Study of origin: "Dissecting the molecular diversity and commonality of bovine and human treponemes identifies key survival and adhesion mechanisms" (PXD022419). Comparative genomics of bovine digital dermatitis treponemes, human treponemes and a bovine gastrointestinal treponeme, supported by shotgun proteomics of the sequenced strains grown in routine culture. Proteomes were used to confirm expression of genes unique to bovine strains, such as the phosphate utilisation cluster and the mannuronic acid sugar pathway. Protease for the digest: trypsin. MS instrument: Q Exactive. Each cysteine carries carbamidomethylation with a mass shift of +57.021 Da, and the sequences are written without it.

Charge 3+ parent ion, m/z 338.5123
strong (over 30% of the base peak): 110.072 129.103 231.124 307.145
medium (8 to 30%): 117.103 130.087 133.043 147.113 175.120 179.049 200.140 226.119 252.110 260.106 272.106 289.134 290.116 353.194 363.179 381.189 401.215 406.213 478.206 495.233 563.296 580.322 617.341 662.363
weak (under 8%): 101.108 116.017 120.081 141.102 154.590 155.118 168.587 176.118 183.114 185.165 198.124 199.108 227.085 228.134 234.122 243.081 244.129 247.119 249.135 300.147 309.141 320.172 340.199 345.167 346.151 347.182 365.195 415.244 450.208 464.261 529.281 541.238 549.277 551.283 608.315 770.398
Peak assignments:
- K immonium, 101.108
- H immonium, 110.072
- y1-H2O+, 129.103
- y1-NH3+, 130.087
- C(cam) immonium, 133.043
- y1+, 147.113
- int NL-CO, 200.140
- b2-H2O+, 226.119
- int NL, 228.134
- b2+, 244.129
- int HN, 252.110
- int VC, 260.106
- y2-H2O+, 289.134
- y2-NH3+, 290.116
- y2+, 307.145
- a3+, 353.194
- b3-H2O+, 363.179
- int HNL, 365.195
- b3+, 381.189
- y3+, 406.213
- int HNLV, 464.261
- b4-NH3+, 478.206
- b4+, 495.233
- a5+, 580.322
- b5+, 608.315
- y6+, 770.398
Top hit: DKHNLVCK, 0.99
PTMs: only the fixed ones
Chemical formula: C42H72N14O13S
Intensity explained: 67%
Backbone bonds with an ion: 6 of 7